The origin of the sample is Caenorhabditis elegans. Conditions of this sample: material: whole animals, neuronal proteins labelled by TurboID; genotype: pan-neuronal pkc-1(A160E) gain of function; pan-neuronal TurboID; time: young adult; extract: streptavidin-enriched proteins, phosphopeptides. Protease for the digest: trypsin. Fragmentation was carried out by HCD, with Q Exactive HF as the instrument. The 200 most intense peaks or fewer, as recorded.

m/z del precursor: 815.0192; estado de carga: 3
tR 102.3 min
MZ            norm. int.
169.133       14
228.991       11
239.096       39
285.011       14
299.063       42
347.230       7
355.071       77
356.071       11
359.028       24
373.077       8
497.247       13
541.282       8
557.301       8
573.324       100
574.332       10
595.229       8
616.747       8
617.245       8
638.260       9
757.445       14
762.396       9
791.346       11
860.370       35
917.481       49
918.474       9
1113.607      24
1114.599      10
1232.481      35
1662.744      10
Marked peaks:
347.23	y3+ +SIK
573.32	y5+ +PE
757.45	y7+ +AI
917.48	y8+ +C[Carbamidomethyl]
1113.61	y10+ +PV
557.30	y10++
595.23	b5+
791.35	b7+ +PV
497.25	b5-H3PO4+
860.37	b8-H3PO4+
1232.48	b11-H3PO4+
616.75	b11-H3PO4++
541.28	int(PVC[Carbamidomethyl]AI)
574.33	y5+ isotope
617.25	b11-H3PO4++ isotope
Possible peptides:
1. GEART[Phospho]PVS[Phospho]PC[Carbamidomethyl]DPVC[Carbamidomethyl]AIPESIK | high
Chemical formula: C96H161N27O39P2S2
Monoisotopic mass: 2442.0362 Da
Species: Caenorhabditis elegans
Precursor neutral mass: 2442.036 Da